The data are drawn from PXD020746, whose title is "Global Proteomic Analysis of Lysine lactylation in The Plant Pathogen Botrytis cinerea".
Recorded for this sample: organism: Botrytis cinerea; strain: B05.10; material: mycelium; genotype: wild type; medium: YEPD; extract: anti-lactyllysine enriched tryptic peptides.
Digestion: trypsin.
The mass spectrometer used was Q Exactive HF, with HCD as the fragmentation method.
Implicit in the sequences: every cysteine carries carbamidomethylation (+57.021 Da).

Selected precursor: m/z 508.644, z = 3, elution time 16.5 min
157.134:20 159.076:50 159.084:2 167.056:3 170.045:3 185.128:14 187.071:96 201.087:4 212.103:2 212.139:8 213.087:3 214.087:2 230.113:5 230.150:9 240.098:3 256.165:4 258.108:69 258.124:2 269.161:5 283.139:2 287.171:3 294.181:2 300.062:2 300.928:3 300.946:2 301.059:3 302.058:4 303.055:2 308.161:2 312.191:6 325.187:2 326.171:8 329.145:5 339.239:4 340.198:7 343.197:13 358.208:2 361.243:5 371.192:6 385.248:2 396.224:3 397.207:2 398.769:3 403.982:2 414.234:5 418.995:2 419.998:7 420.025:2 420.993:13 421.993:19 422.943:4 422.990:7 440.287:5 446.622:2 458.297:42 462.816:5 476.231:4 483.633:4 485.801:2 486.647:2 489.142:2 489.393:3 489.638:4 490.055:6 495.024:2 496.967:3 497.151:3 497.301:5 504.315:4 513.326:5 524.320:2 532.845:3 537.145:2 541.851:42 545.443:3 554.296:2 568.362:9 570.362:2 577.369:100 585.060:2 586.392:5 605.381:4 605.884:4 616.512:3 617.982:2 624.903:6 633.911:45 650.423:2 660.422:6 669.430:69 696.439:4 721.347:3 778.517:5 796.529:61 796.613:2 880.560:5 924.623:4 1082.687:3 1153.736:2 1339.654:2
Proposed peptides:
  GEALAGTKPLKPK[hydroxyisobutyryl]K	high
Modifications: hydroxyisobutyrylation on K13
Theoretical neutral mass: 1522.9083 Da
Matched intensity: 78%
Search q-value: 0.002
Ions assigned: 361.243 (y2+ +K[hydroxyisobutyryl]K); 458.297 (y3+ +P); 586.392 (y4+ +K); 796.529 (y6+ +PL); 398.769 (y6++); 924.623 (y7+ +K); 462.816 (y7++); 1082.687 (y9+ +GT); 541.851 (y9++); 1153.736 (y10+ +A); 577.369 (y10++); 633.911 (y11++ +L); 422.943 (y11+++); 669.430 (y12++ +A); 446.622 (y12+++); 489.638 (y13+++ +E); 187.071 (b2+ +GE); 258.108 (b3+ +A); 371.192 (b4+ +L); 440.287 (y3-H2O+); 532.845 (y9-H2O++); 568.362 (y10-H2O++); 624.903 (y11-H2O++); 660.422 (y12-H2O++); 240.098 (b3-H2O+); 159.076 (a2+); 230.113 (a3+); 343.197 (a4+); 157.134 (int AL-CO); 185.128 (int AL); 201.087 (int EA); 212.139 (int TK-H2O); 230.150 (int TK); 256.165 (int ALA); 269.161 (int GTK-H2O); 287.171 (int GTK); 312.191 (int PK[hydroxyisobutyryl]); 339.239 (int KPL); 358.208 (int AGTK); 650.423 (int PLKPK[hydroxyisobutyryl])